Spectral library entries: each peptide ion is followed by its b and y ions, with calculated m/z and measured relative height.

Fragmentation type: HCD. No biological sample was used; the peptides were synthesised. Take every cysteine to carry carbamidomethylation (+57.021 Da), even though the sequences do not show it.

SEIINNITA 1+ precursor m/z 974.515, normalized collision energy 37
191.103 3 y2+
217.082 100 b2+
330.166 65 b3+
443.250 8 b4+
557.293 4 b5+
671.336 4 b6+

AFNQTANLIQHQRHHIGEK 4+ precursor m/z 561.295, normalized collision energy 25
147.113 8 y1+
219.113 27 b2+
333.156 4 b3+
333.177 1 y3+
461.214 4 b4+
502.773 7 y8++
537.294 4 y13+++
560.973 30 y14+++
571.302 3 y9++
594.655 38 y15+++
635.332 12 y10++
637.335 19 b16+++
675.356 100 y17+++
691.874 9 y11++
724.379 7 y18+++
748.416 3 y12++
805.437 12 y13++
840.956 14 y14++
891.480 30 y15++

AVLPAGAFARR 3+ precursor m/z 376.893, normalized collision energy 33
171.113 26 b2+
175.119 23 y1+
284.197 1 b3+
339.196 11 y6++
374.714 28 y7++
402.257 1 y3+
423.241 100 y8++
479.783 26 y9++
529.317 1 y10++
549.326 3 y4+
677.384 8 y6+
748.421 11 y7+
845.474 2 y8+

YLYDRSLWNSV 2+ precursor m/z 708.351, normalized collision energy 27
118.086 6 y1+
205.118 36 y2+
277.155 39 b2+
319.161 16 y3+
505.241 4 y4+
549.274 5 b8++
606.296 16 b9++
649.812 13 b10++
711.346 7 b5+
798.378 7 b6+
861.458 8 y7+
911.462 56 b7+
976.485 17 y8+
1097.542 72 b8+
1139.548 100 y9+
1211.584 47 b9+
1252.632 8 y10+
1298.616 6 b10+

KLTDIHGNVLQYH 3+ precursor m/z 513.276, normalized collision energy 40
156.077 100 y1+
242.186 3 b2+
319.140 30 y2+
343.234 1 b3+
354.706 2 b6++
383.216 2 b7++
440.238 11 b8++
447.199 5 y3+
458.261 6 b4+
484.241 10 y8++
489.772 5 b9++
540.783 1 y9++
560.283 5 y4+
571.345 4 b5+
648.820 1 y11++
659.351 2 y5+
773.394 1 y6+
830.416 7 y7+
879.468 1 b8+
967.474 2 y8+
978.537 2 b9+
1091.621 2 b10+

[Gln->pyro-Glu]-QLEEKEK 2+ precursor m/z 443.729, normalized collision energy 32
147.113 100 y1+
225.123 25 b2+
276.155 27 y2+
331.671 6 y5++
354.166 17 b3+
388.213 7 y6++
404.250 29 y3+
533.293 33 y4+
611.304 3 b5+
662.336 27 y5+
740.346 18 b6+

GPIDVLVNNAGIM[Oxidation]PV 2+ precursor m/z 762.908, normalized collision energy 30
155.081 4 b2+
215.139 100 y2+
268.166 3 b3+
362.174 20 y3+
383.193 9 b4+
482.261 8 b5+
532.280 1 y5+
595.345 6 b6+
603.317 1 y6+
694.413 6 b7+
717.360 1 y7+
808.456 1 b8+
831.403 1 y8+
993.536 2 b10+
1050.558 7 b11+
1163.642 3 b12+
1310.677 3 b13+

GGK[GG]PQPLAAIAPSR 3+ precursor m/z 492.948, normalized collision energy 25
115.050 3 b2+
175.119 3 y1+
180.106 3 y3++
215.624 2 y4++
272.166 5 y5++
291.653 10 b5++
307.685 2 y6++
340.180 33 b6++
357.188 18 b3+
359.204 38 y3+
396.722 14 b7++
430.241 60 y4+
432.240 26 b8++
448.272 13 y9++
454.241 3 b4+
467.759 20 b9++
524.301 5 b10++
543.325 45 y5+
560.827 4 y11++
582.299 57 b5+
614.362 57 y6+
679.352 6 b6+
685.399 100 y7+
792.436 11 b7+
798.483 6 y8+
863.473 11 b8+
895.536 11 y9+
934.510 23 b9+

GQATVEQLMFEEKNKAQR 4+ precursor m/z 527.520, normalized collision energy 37
175.119 52 y1+
186.087 81 b2+
257.124 15 b3+
303.178 14 y2+
358.172 7 b4+
372.727 10 y6++
374.215 30 y3+
427.552 3 y10+++
437.249 28 y7++
457.241 4 b5+
501.770 20 y8++
502.310 20 y4+
575.304 100 y9++
586.283 7 b6+
616.353 51 y5+
640.824 86 y10++
641.332 51 y16+++
697.366 42 y11++
744.448 30 y6+
761.396 20 y12++
825.917 33 y13++
827.426 15 b8+
873.490 37 y7+
875.451 19 y14++
925.975 4 y15++
1002.533 28 y8+
1149.601 29 y9+
1280.642 19 y10+
1393.726 7 y11+

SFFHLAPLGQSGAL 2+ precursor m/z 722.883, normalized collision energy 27
132.102 16 y1+
203.139 21 y2+
235.108 3 b2+
260.160 7 y3+
347.193 20 y4+
400.708 4 b7++
457.250 7 b8++
475.251 4 y5+
485.761 6 b9++
519.235 13 b4+
532.273 9 y6+
549.790 29 b10++
593.306 19 b11++
621.817 34 b12++
632.319 30 b5+
645.357 2 y7+
657.336 33 b13++
703.356 100 b6+
742.409 49 y8+
800.409 3 b7+
813.446 5 y9+
913.493 31 b8+
970.515 17 b9+
1063.589 1 y11+
1098.573 30 b10+
1185.605 11 b11+
1210.658 2 y12+
1242.627 11 b12+
1313.664 7 b13+

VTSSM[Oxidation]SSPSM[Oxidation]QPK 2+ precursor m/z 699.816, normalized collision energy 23
244.166 24 y2+
288.155 16 b3+
372.224 8 y3+
375.187 5 b4+
512.726 13 y9++
522.223 15 b5+
556.242 39 y10++
609.255 17 b6+
696.287 23 b7+
703.344 100 y6+
790.376 44 y7+
877.408 72 y8+
1024.444 26 y9+
1027.407 8 b10+
1111.476 25 y10+
1155.466 19 b11+